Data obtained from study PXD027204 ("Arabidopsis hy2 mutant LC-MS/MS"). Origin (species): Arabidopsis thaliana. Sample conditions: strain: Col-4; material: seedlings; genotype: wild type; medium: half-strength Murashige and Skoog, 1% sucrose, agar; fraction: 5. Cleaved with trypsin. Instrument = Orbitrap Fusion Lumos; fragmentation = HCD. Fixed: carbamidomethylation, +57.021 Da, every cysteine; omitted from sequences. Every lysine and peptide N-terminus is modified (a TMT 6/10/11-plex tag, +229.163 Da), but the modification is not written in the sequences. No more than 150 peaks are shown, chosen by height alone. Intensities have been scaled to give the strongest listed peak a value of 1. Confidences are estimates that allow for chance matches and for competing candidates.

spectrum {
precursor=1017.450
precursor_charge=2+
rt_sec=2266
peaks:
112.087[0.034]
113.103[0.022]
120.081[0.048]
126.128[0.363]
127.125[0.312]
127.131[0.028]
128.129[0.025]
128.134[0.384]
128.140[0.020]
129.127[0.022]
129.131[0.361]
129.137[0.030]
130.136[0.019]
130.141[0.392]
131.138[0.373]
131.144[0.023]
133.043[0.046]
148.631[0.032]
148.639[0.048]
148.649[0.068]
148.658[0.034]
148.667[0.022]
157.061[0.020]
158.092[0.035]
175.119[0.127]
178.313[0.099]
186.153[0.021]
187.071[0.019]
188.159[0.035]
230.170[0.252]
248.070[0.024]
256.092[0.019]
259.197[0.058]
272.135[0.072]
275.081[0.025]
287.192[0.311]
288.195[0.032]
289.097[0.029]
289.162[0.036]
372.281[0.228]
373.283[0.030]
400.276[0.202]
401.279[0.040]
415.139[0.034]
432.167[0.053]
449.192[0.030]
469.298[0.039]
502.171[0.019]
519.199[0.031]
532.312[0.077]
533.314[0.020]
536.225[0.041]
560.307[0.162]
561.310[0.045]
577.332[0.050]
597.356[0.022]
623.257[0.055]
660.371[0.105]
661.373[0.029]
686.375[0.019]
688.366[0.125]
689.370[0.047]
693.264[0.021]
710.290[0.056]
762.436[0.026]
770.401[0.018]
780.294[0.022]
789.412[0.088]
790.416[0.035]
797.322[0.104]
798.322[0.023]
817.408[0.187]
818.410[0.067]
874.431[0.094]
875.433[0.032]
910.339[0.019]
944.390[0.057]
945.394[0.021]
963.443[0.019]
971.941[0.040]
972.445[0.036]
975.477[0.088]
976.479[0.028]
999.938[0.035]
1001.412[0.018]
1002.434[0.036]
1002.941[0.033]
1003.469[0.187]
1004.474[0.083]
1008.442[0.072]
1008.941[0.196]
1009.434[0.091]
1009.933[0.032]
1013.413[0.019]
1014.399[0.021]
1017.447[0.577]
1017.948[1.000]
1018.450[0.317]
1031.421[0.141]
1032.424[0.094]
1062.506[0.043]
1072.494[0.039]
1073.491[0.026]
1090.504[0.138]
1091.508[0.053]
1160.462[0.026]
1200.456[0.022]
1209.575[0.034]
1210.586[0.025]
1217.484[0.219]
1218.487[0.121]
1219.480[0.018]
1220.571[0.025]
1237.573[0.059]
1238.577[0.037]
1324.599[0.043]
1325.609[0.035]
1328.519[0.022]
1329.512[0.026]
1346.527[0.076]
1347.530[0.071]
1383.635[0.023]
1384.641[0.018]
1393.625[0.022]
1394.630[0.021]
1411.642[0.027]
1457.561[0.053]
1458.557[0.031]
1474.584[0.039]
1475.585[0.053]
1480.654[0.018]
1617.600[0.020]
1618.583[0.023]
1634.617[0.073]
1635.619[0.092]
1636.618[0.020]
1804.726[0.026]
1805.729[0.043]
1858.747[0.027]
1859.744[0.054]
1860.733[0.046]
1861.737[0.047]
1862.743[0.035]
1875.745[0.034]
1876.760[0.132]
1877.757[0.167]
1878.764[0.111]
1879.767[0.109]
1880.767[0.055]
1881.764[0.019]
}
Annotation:
y1: 175.119
y2: 289.162
y3: 449.192
y4: 536.225
y5: 623.257
y6: 710.290
y7: 797.322
y8: 944.390
y9: 1031.421
y10: 1160.462
y11: 1217.484
y12: 1346.527
y13: 1474.584
y14: 1634.617
b1: 287.192
b2: 400.276
b3: 560.307
b4: 688.366
b5: 817.408
b6: 874.431
b7: 1003.469
b8: 1090.504
b9: 1237.573
b10: 1324.599
b11: 1411.642
y1-17: 158.092
y2-17: 272.135
y3-17: 432.167
y4-17: 519.199
y6-17: 693.264
y7-17: 780.294
y9-18: 1013.413
y9-17: 1014.399
y11-17: 1200.456
y12-18: 1328.519
y12-17: 1329.512
y13-17: 1457.561
y14-17: 1617.600
b8-18: 1072.494
b11-18: 1393.625
b12-18: 1480.654
a1: 259.197
a2: 372.281
a3: 532.312
a4: 660.371
a5: 789.412
a7: 975.477
a8: 1062.506
a9: 1209.575
a11: 1383.635
precursor-18^2: 1008.442
precursor-17^2: 1008.941
precursor^2: 1017.447
internal-EG: 187.071
internal-SC: 248.070
internal-CN: 275.081
internal-CQ: 289.097
Imm-R-17: 112.087
Imm-F: 120.081
Imm-C(cam): 133.043
whole tag: 230.170
reporter: 126.128
reporter: 127.125
reporter: 127.131
reporter: 128.129
reporter: 128.134
reporter: 128.140
reporter: 129.127
reporter: 129.131
reporter: 129.137
reporter: 130.136
reporter: 130.141
reporter: 131.138
reporter: 131.144
b1 iso1: 288.195
a2 iso1: 373.283
b2 iso1: 401.279
a3 iso1: 533.314
b3 iso1: 561.310
a4 iso1: 661.373
b4 iso1: 689.370
a5 iso1: 790.416
y7 iso1: 798.322
b5 iso1: 818.410
b6 iso1: 875.433
y8 iso1: 945.394
a7 iso1: 976.479
b7 iso1: 1004.474
precursor-17^2 iso1: 1009.434
precursor-17^2 iso2: 1009.933
precursor^2 iso1: 1017.948
precursor^2 iso2: 1018.450
y9 iso1: 1032.424
b8-18 iso1: 1073.491
b8 iso1: 1091.508
a9 iso1: 1210.586
y11 iso1: 1218.487
y11 iso2: 1219.480
b9 iso1: 1238.577
b10 iso1: 1325.609
y12 iso1: 1347.530
a11 iso1: 1384.641
b11-18 iso1: 1394.630
y13-17 iso1: 1458.557
y13 iso1: 1475.585
y14 iso1: 1635.619
y14 iso2: 1636.618
Proposed peptides:
* GICQEGESFSSSSCNR	high, 99%
Modifications: only the fixed ones
Matched intensity: 85%
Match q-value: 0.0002